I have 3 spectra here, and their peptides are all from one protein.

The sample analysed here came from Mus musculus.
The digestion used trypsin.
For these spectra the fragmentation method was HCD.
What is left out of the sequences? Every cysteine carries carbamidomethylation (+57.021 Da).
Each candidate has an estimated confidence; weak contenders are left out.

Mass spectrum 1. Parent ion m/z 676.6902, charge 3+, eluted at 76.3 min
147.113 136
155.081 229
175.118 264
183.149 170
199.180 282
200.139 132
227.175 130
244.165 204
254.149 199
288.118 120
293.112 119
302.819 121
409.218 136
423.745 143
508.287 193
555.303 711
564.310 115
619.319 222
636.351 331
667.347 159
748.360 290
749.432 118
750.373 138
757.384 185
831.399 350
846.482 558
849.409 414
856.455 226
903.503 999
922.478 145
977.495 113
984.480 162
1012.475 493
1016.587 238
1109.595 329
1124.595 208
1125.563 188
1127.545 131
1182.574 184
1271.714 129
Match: REYGLETYLGPLQVAYR 99%
Interpreted peaks:
155.081,int. GP
175.118,y1
293.112,int. EY
409.218,y3
423.745,y7^2
508.287,y4
619.319,b5
636.351,y5
748.360,b6
749.432,y6
831.399,b7-H2O
846.482,y7
849.409,b7
903.503,y8
984.480,a8
1012.475,b8
1016.587,y9
1125.563,b9
1182.574,b10

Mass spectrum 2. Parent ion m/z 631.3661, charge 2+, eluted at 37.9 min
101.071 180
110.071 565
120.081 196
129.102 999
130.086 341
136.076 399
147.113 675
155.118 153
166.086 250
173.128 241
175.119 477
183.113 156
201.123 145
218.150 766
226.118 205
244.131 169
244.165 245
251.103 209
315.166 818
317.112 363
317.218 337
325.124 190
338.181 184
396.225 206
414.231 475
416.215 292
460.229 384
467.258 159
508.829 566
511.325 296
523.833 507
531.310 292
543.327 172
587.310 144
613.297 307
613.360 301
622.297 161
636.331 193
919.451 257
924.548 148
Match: SLHSVINPPVAK 99%
Interpreted peaks:
110.071,immonium H
129.102,y1-H2O
130.086,y1-NH3
147.113,y1
173.128,a2
183.113,b2-H2O
201.123,b2
218.150,y2
317.218,y3
338.181,b3
414.231,int. SVIN
511.325,y5
531.310,y10^2
924.548,y9

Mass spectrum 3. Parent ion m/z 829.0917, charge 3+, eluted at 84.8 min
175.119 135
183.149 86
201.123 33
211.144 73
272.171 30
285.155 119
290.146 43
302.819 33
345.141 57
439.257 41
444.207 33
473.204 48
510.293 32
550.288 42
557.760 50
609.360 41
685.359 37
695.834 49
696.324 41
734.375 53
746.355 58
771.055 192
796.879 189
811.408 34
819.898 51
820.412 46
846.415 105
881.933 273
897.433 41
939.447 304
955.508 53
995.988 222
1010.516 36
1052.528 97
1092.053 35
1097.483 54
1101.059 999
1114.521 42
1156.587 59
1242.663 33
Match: GVQPLLDAVTTYLPSPEEREDR 99%
Interpreted peaks:
175.119,y1
183.149,int. PL-CO
201.123,int. VT
211.144,int. PL
285.155,b3
290.146,y2
439.257,int. PLLD
510.293,int. PLLDA
557.760,y9^2
609.360,int. PLLDAV
695.834,y11^2
734.375,y19^3
746.355,y12^2
796.879,y13^2
846.415,y14^2
881.933,y15^2
939.447,y16^2
995.988,y17^2
1052.528,y18^2
1092.053,y19-H2O^2
1097.483,y9-NH3
1101.059,y19^2
1114.521,y9
Likely interfering peptide: GTADVFCINTYTSVFAQHVTPR, 3+, precursor 828.74. Ions: y2 272.171, b4 345.141, b5 444.207, y8 955.508, y11 1242.663

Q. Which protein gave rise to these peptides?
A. Ribosome-releasing factor 2, mitochondrial (Gfm2, Q8R2Q4).

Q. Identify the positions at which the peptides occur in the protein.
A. SLHSVINPPVAK (58-69), GVQPLLDAVTTYLPSPEEREDR (337-358), REYGLETYLGPLQVAYR (548-564).

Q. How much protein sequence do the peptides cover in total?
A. 7% of the sequence (51 out of 779 residues).